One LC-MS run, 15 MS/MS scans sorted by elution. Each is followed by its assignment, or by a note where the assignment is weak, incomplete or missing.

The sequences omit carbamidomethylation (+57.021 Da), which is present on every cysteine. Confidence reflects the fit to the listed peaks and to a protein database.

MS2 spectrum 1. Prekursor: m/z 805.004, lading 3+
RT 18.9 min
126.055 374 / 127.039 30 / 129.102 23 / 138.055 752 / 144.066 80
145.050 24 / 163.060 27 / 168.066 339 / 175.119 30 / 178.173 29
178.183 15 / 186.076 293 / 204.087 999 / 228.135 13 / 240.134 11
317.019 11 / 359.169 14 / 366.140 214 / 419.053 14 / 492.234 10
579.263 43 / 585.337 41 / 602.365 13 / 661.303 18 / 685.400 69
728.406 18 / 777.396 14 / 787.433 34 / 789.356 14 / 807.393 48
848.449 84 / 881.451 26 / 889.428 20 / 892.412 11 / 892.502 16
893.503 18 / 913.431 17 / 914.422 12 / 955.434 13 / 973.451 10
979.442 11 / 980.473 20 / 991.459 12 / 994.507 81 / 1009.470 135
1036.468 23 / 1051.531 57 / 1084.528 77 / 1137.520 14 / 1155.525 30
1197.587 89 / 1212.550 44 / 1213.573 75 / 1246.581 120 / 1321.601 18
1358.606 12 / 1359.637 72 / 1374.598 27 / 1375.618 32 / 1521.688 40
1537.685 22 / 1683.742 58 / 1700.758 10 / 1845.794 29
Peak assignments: 492.234 -> y4+ | 579.263 -> y5+ +S | 228.135 -> b2+ +NI | 129.102 -> y1-H2O+ | 138.055 -> HexNAc fragment oxonium | 144.066 -> HexNAc fragment oxonium | 168.066 -> HexNAc-2H2O oxonium | 186.076 -> HexNAc-H2O oxonium | 204.087 -> HexNAc oxonium | 366.140 -> HexHexNAc oxonium | 1009.470 -> Y1+ | 1155.525 -> Y1+Fuc+ | 1212.550 -> Y2+ | 1358.606 -> Y2+Fuc+ | 1374.598 -> Y3+
Peptide matches: {"NISSEEK plus an N-glycan near 1607 Da; its composition is open": 0.90}

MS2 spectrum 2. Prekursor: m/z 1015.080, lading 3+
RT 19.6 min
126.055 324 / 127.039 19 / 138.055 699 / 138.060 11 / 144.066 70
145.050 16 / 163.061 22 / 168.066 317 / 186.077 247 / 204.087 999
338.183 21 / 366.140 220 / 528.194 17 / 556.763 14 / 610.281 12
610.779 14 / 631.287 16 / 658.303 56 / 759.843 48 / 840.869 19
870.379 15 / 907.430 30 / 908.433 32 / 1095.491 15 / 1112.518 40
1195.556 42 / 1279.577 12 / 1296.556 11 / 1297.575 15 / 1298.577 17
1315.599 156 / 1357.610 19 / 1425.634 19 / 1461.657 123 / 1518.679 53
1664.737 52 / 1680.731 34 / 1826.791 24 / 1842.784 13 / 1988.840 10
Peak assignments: 338.183 -> y2+ +YR | 870.379 -> y7+ | 138.055 -> HexNAc fragment oxonium | 144.066 -> HexNAc fragment oxonium | 168.066 -> HexNAc-2H2O oxonium | 186.077 -> HexNAc-H2O oxonium | 204.087 -> HexNAc oxonium | 366.140 -> HexHexNAc oxonium | 528.194 -> Hex2HexNAc oxonium | 556.763 -> Y0++ | 658.303 -> Y1++ | 759.843 -> Y2++ | 840.869 -> Y3++ | 1112.518 -> Y0+ | 1315.599 -> Y1+ | 1461.657 -> Y1+Fuc+ | 1518.679 -> Y2+ | 1664.737 -> Y2+Fuc+ | 1680.731 -> Y3+ | 1842.784 -> Y4+
Peptide matches: {"KN(HexNAc4Hex6Fuc1)ASNMEYR": 0.90}
Order not shown by the fragments: K1-N2, A3-E7, Y8-R9

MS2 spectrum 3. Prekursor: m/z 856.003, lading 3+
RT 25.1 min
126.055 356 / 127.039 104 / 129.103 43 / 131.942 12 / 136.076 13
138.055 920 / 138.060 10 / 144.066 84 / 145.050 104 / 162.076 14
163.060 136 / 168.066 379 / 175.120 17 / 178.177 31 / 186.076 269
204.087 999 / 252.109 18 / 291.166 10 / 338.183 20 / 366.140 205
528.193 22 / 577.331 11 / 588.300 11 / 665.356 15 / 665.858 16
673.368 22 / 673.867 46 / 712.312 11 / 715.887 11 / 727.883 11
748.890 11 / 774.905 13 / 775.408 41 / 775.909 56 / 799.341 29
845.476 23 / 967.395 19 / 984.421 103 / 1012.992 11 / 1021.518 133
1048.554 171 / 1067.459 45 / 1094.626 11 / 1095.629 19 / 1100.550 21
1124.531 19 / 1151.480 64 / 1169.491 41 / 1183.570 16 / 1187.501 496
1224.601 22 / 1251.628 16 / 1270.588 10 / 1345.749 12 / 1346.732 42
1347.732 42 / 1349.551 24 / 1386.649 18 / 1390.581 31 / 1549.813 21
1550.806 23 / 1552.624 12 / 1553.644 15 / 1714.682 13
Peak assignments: 175.120 -> y1+ +R | 338.183 -> y2+ +Y | 712.312 -> y5+ +NME | 799.341 -> y6+ +S | 138.055 -> HexNAc fragment oxonium | 144.066 -> HexNAc fragment oxonium | 168.066 -> HexNAc-2H2O oxonium | 186.076 -> HexNAc-H2O oxonium | 204.087 -> HexNAc oxonium | 366.140 -> HexHexNAc oxonium | 528.193 -> Hex2HexNAc oxonium | 984.421 -> Y0+ | 1187.501 -> Y1+ | 1390.581 -> Y2+ | 1552.624 -> Y3+ | 1714.682 -> Y4+ | 136.076 -> immonium Y
Peptide matches: {"N(HexNAc3Hex6)ASNMEYR": 0.90}
Order not shown by the fragments: N1-A2, N4-E6

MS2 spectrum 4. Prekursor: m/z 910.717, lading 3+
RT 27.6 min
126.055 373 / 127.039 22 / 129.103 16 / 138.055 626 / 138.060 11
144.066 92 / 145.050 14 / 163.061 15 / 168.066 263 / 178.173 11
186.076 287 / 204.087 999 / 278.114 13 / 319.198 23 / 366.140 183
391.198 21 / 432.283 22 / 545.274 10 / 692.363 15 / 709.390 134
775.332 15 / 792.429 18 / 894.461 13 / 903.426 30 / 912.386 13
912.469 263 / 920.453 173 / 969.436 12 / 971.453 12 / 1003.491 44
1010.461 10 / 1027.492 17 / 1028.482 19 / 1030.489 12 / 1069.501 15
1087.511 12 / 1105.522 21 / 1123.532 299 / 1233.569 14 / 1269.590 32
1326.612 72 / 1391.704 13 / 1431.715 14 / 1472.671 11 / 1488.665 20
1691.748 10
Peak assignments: -
Peptide matches: no peptide assigned

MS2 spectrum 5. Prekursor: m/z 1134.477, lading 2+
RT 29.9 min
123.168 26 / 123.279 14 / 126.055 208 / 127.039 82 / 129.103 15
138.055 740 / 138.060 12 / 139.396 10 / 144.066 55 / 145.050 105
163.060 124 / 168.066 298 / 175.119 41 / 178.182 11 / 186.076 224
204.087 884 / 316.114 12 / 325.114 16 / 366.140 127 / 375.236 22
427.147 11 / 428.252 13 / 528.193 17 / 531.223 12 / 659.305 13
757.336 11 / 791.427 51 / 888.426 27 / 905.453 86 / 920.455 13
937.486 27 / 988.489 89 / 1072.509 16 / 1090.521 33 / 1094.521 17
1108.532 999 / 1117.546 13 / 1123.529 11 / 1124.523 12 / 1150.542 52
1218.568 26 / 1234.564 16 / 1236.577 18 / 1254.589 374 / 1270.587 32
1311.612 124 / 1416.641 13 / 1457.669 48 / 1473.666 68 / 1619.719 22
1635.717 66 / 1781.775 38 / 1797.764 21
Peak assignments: 175.119 -> y1+ +R | 375.236 -> y3+ +TV | 531.223 -> b5+ | 138.055 -> HexNAc fragment oxonium | 144.066 -> HexNAc fragment oxonium | 168.066 -> HexNAc-2H2O oxonium | 186.076 -> HexNAc-H2O oxonium | 204.087 -> HexNAc oxonium | 366.140 -> HexHexNAc oxonium | 528.193 -> Hex2HexNAc oxonium | 905.453 -> Y0+ | 1108.532 -> Y1+ | 1254.589 -> Y1+Fuc+ | 1311.612 -> Y2+ | 1457.669 -> Y2+Fuc+ | 1473.666 -> Y3+ | 1635.717 -> Y4+ | 1797.764 -> Y5+
Peptide matches: {"AMDN(HexNAc2Hex5Fuc1)VTVR": 0.90}
Order not shown by the fragments: A1-V5, T6-V7

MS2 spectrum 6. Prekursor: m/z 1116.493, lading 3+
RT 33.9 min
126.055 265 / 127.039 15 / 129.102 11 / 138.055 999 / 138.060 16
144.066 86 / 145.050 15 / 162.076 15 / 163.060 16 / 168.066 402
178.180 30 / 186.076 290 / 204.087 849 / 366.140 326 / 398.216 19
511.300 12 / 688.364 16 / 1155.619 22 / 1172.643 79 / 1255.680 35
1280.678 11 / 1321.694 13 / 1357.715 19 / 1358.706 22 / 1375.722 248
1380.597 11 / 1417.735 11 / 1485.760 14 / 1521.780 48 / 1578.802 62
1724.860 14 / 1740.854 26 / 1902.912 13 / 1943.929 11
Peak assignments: 398.216 -> y3+ +HNK | 511.300 -> y4+ +L | 129.102 -> y1-H2O+ | 138.055 -> HexNAc fragment oxonium | 144.066 -> HexNAc fragment oxonium | 168.066 -> HexNAc-2H2O oxonium | 186.076 -> HexNAc-H2O oxonium | 204.087 -> HexNAc oxonium | 366.140 -> HexHexNAc oxonium | 688.364 -> Y1++ | 1172.643 -> Y0+ | 1375.722 -> Y1+ | 1521.780 -> Y1+Fuc+ | 1578.802 -> Y2+ | 1724.860 -> Y2+Fuc+ | 1740.854 -> Y3+ | 1902.912 -> Y4+
Peptide matches: {"LVNSTFLHNK plus an N-glycan near 2175 Da; its composition is open": 0.90}

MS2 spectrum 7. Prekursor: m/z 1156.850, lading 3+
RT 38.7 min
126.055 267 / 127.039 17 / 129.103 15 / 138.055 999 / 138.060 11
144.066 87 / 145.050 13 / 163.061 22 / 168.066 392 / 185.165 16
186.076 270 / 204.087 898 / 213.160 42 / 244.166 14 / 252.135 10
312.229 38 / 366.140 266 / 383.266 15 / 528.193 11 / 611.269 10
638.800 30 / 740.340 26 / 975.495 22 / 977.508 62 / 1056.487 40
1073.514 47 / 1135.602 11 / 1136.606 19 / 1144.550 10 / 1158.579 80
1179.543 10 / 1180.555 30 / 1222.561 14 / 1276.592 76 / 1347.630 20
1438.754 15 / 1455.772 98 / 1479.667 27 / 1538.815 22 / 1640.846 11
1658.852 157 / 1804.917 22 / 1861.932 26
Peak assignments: 1073.514 -> y10+ | 1144.550 -> y11+ +A | 213.160 -> b2+ +VL | 312.229 -> b3+ +V | 383.266 -> b4+ +A | 129.103 -> y1-H2O+ | 1056.487 -> y10-NH3+ | 185.165 -> a2+ | 138.055 -> HexNAc fragment oxonium | 144.066 -> HexNAc fragment oxonium | 168.066 -> HexNAc-2H2O oxonium | 186.076 -> HexNAc-H2O oxonium | 204.087 -> HexNAc oxonium | 366.140 -> HexHexNAc oxonium | 528.193 -> Hex2HexNAc oxonium | 1455.772 -> Y0+ | 1658.852 -> Y1+ | 1804.917 -> Y1+Fuc+ | 1861.932 -> Y2+ | 611.269 -> internal PPSEEA
Peptide matches: {"VLVAPPSEEAN(HexNAc6Hex4Fuc1)TTK": 0.90}
Taxon: Mus musculus
Order not shown by the fragments: V1-L2, P5-K14

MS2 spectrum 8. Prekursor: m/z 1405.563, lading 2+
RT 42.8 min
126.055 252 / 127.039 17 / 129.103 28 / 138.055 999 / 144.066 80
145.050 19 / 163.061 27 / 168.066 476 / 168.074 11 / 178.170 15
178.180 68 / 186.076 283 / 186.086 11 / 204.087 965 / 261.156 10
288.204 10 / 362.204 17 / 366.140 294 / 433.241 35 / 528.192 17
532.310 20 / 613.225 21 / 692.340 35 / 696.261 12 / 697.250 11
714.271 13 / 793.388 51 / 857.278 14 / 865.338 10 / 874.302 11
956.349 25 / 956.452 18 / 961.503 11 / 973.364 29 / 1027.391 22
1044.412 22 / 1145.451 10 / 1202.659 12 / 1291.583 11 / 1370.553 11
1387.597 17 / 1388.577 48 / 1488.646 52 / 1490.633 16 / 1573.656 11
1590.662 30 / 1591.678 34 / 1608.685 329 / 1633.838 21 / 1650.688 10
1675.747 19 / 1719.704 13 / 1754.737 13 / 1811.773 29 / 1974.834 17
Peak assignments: 261.156 -> y2+ +NK | 362.204 -> y3+ +T | 433.241 -> y4+ +A | 532.310 -> y5+ +V | 692.340 -> y6+ +C | 793.388 -> y7+ +T | 956.452 -> y8+ +Y | 613.225 -> b5+ | 714.271 -> b6+ +T | 874.302 -> b7+ +C | 973.364 -> b8+ +V | 1044.412 -> b9+ +A | 1145.451 -> b10+ +T | 129.103 -> y1-H2O+ | 696.261 -> b6-H2O+ | 697.250 -> b6-NH3+ | 857.278 -> b7-NH3+ | 956.349 -> b8-NH3+ | 1027.391 -> b9-NH3+ | 138.055 -> HexNAc fragment oxonium | 144.066 -> HexNAc fragment oxonium | 168.066 -> HexNAc-2H2O oxonium | 186.076 -> HexNAc-H2O oxonium | 204.087 -> HexNAc oxonium | 366.140 -> HexHexNAc oxonium | 528.192 -> Hex2HexNAc oxonium | 1608.685 -> Y1+ | 1754.737 -> Y1+Fuc+ | 1811.773 -> Y2+
Peptide matches: {"DYGN(HexNAc3Hex4Fuc1)YTCVATNK picked at isotope +1": 0.90}
Order not shown by the fragments: D1-N4, N11-K12

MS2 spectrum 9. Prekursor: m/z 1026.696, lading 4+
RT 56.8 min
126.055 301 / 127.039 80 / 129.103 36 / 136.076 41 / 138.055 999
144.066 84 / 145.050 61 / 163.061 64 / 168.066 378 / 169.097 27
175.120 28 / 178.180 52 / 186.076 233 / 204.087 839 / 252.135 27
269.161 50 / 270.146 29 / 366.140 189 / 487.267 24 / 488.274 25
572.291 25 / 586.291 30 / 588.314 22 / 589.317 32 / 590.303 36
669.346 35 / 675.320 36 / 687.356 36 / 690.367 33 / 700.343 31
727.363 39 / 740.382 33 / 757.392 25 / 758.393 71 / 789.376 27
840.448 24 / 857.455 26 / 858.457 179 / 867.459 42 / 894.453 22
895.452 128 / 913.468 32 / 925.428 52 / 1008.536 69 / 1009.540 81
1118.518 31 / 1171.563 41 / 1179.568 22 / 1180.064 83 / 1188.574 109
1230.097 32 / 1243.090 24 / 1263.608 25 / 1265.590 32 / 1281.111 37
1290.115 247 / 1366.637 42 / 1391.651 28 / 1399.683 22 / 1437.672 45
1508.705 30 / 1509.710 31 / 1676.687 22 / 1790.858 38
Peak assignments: 586.291 -> y5+ | 925.428 -> b8+ | 1171.563 -> b10+ +FV | 1399.683 -> b12+ +VE | 700.343 -> b12++ | 1790.858 -> b15+ +YID | 129.103 -> y1-H2O+ | 1188.574 -> y10-NH3+ | 138.055 -> HexNAc fragment oxonium | 144.066 -> HexNAc fragment oxonium | 168.066 -> HexNAc-2H2O oxonium | 186.076 -> HexNAc-H2O oxonium | 204.087 -> HexNAc oxonium | 366.140 -> HexHexNAc oxonium | 1290.115 -> Y1++ | 1391.651 -> Y2++ | 136.076 -> immonium Y
Peptide matches: {"HNFRPGTDFVVEYIDSNHTK plus an N-glycan near 1728 Da; its composition is open": 0.90}

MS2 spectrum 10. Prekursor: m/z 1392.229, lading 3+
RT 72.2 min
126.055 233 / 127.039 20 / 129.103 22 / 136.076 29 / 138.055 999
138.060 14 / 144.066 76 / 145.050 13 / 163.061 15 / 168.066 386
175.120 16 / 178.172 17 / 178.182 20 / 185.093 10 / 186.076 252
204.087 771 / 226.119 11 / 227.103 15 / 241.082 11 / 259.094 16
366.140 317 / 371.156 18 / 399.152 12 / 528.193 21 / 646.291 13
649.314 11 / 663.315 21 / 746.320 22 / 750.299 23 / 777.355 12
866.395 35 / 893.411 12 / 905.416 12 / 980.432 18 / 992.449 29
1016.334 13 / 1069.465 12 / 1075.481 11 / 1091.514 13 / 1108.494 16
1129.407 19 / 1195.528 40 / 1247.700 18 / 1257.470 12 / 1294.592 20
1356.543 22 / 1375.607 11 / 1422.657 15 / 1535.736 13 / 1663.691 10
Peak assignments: -
Peptide matches: none found

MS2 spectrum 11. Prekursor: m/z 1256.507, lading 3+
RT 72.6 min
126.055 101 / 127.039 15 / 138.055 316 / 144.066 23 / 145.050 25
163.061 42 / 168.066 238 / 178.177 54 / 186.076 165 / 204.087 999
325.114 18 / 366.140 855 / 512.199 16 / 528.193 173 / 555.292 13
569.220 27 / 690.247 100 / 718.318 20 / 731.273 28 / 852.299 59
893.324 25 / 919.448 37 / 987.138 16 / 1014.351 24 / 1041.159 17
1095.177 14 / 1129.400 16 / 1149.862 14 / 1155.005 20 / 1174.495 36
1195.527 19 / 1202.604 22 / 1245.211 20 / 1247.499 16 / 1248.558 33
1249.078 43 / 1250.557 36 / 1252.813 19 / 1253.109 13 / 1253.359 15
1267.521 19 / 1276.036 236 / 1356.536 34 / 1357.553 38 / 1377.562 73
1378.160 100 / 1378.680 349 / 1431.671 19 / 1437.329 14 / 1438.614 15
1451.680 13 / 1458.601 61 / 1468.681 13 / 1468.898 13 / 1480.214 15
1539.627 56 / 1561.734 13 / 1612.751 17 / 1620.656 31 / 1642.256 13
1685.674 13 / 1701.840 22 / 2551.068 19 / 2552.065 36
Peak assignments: -
Peptide matches: no reliable match

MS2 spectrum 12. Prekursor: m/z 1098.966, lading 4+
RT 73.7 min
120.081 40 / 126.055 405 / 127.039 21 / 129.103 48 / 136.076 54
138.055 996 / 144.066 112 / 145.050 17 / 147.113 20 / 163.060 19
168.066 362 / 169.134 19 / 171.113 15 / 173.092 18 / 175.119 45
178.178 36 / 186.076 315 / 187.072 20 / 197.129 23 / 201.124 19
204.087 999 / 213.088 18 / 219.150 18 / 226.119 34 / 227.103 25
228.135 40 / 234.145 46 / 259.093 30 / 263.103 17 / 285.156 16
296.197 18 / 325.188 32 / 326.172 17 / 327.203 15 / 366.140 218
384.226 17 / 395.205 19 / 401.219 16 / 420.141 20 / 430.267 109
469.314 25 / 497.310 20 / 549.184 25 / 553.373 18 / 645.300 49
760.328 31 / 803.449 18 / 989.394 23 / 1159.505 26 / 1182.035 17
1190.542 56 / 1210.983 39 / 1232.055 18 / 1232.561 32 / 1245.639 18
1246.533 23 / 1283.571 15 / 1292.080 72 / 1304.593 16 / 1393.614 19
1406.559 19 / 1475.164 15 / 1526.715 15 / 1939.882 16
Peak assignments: 175.119 -> y1+ +R | 395.205 -> y3+ +GY | 645.300 -> y5+ +SY | 760.328 -> y6+ +D | 989.394 -> y8+ +ND | 1159.505 -> y10+ +GL | 1246.533 -> y11+ +S | 1406.559 -> y12+ +C | 803.449 -> b6+ | 138.055 -> HexNAc fragment oxonium | 144.066 -> HexNAc fragment oxonium | 168.066 -> HexNAc-2H2O oxonium | 186.076 -> HexNAc-H2O oxonium | 204.087 -> HexNAc oxonium | 366.140 -> HexHexNAc oxonium | 1190.542 -> Y0++ | 1292.080 -> Y1++ | 1393.614 -> Y2++ | 171.113 -> internal LG | 228.135 -> internal LN | 285.156 -> internal LGN | 120.081 -> immonium F | 136.076 -> immonium Y
Peptide matches: {"FKLDWLGNCSGLNDDSYGYR, glycosylated (about 2013 Da of glycan, composition uncertain)": 0.90}

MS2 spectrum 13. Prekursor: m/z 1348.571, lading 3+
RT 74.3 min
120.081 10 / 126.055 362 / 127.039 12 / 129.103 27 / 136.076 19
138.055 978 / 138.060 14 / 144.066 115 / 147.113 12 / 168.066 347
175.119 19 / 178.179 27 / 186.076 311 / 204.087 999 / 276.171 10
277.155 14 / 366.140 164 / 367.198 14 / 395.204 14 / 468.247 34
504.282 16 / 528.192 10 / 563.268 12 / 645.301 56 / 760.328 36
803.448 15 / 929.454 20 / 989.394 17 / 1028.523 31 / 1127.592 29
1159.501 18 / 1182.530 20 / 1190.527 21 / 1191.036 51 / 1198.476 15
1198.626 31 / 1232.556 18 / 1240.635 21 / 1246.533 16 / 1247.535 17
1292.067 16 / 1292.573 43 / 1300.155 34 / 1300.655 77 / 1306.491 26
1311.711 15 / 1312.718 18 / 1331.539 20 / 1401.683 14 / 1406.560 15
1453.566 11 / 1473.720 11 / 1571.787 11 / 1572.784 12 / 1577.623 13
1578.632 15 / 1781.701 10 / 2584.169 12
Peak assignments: 175.119 -> y1+ +R | 395.204 -> y3+ +GY | 645.301 -> y5+ +SY | 760.328 -> y6+ +D | 989.394 -> y8+ +ND | 1159.501 -> y10+ +GL | 1246.533 -> y11+ +S | 1406.560 -> y12+ +C | 1577.623 -> y14+ +GN | 276.171 -> b2+ +FK | 504.282 -> b4+ +LD | 803.448 -> b6+ +WL | 138.055 -> HexNAc fragment oxonium | 144.066 -> HexNAc fragment oxonium | 168.066 -> HexNAc-2H2O oxonium | 186.076 -> HexNAc-H2O oxonium | 204.087 -> HexNAc oxonium | 366.140 -> HexHexNAc oxonium | 528.192 -> Hex2HexNAc oxonium | 1190.527 -> Y0++ | 1292.067 -> Y1++ | 120.081 -> immonium F | 136.076 -> immonium Y | 1191.036 -> Y0++ 13C | 1247.535 -> y11+ 13C | 1292.573 -> Y1++ 13C | 1578.632 -> y14+ 13C
Peptide matches: {"FKLDWLGN(HexNAc5Hex4)CSGLNDDSYGYR": 0.90}
Taxon: Mus musculus
Order not shown by the fragments: F1-K2, L3-D4, W5-L6, G7-N8, G11-L12, N13-D14, S16-Y17, G18-Y19

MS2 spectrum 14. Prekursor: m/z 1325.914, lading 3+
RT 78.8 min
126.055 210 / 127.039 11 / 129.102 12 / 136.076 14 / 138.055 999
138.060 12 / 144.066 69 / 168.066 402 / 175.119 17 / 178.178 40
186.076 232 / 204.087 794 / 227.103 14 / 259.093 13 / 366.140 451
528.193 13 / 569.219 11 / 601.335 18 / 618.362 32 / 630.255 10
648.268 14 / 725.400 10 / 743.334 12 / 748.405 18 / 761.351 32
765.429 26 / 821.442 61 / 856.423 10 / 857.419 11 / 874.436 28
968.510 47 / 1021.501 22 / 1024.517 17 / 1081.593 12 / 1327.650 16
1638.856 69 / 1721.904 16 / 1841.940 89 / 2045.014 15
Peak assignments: 618.362 -> y5+ | 765.429 -> y6+ +F | 648.268 -> b6+ | 761.351 -> b7+ +L | 874.436 -> b8+ +I | 1021.501 -> b9+ +F | 129.102 -> y1-H2O+ | 601.335 -> y5-NH3+ | 748.405 -> y6-NH3+ | 630.255 -> b6-H2O+ | 743.334 -> b7-H2O+ | 856.423 -> b8-H2O+ | 138.055 -> HexNAc fragment oxonium | 144.066 -> HexNAc fragment oxonium | 168.066 -> HexNAc-2H2O oxonium | 186.076 -> HexNAc-H2O oxonium | 204.087 -> HexNAc oxonium | 366.140 -> HexHexNAc oxonium | 528.193 -> Hex2HexNAc oxonium | 1638.856 -> Y0+ | 1841.940 -> Y1+ | 2045.014 -> Y2+ | 857.419 -> b8-H2O+ 13C
Peptide matches: {"MTQESALIFPFLNK carrying about 2337 Da of N-glycan of unsettled composition": 0.90}

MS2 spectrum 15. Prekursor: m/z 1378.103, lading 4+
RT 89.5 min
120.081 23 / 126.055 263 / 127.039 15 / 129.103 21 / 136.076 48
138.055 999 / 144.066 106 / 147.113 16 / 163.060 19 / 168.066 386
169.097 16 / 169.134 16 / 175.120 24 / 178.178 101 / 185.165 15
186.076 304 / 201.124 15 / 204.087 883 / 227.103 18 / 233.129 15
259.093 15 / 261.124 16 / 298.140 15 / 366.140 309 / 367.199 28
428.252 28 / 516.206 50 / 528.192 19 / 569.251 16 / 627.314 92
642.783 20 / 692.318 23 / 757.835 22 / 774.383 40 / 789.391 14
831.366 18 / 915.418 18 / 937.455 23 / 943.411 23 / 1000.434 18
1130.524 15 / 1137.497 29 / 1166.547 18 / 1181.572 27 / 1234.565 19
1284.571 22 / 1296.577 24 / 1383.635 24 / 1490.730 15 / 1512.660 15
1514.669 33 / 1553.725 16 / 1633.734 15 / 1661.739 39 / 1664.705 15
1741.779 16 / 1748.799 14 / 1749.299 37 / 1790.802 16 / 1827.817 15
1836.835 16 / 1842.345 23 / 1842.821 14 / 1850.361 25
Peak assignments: 147.113 -> y1+ +K | 367.199 -> y3+ +YG | 627.314 -> y5+ +PY | 774.383 -> y6+ +F | 937.455 -> y7+ +Y | 1181.572 -> y9+ +LM | 1553.725 -> y13+ | 516.206 -> b4+ | 943.411 -> b8+ | 1000.434 -> b9+ +G | 1137.497 -> b10+ +H | 569.251 -> b10++ | 1284.571 -> b11+ +F | 642.783 -> b11++ | 1383.635 -> b12+ +V | 692.318 -> b12++ | 1514.669 -> b13+ +M | 757.835 -> b13++ | 1661.739 -> b14+ +F | 831.366 -> b14++ | 915.418 -> b16++ +PA | 129.103 -> y1-H2O+ | 1741.779 -> b15-NH3+ | 1633.734 -> a14+ | 138.055 -> HexNAc fragment oxonium | 144.066 -> HexNAc fragment oxonium | 168.066 -> HexNAc-2H2O oxonium | 186.076 -> HexNAc-H2O oxonium | 204.087 -> HexNAc oxonium | 366.140 -> HexHexNAc oxonium | 528.192 -> Hex2HexNAc oxonium | 1748.799 -> Y0++ | 1850.361 -> Y1++ | 169.097 -> internal PA | 201.124 -> internal SI | 233.129 -> internal PY-CO | 261.124 -> internal PY | 120.081 -> immonium F | 136.076 -> immonium Y | 1749.299 -> Y0++ 13C
Peptide matches: {"RDEDAENLGHFVMFPANGSIDLMYFPYYGK carrying about 2013 Da of N-glycan of unsettled composition": 0.90}

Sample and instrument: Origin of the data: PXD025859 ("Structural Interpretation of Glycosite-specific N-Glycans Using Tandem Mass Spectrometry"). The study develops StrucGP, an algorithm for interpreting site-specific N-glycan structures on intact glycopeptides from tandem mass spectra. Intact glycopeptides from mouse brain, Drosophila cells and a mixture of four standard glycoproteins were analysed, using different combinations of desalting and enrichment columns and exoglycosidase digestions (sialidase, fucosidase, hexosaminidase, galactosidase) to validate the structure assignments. The sample: organism: Mus musculus; material: brain; treatment: sialidase. The enzyme used for digestion was trypsin. Instrument used: Orbitrap Fusion Lumos. Fragmentation used: HCD.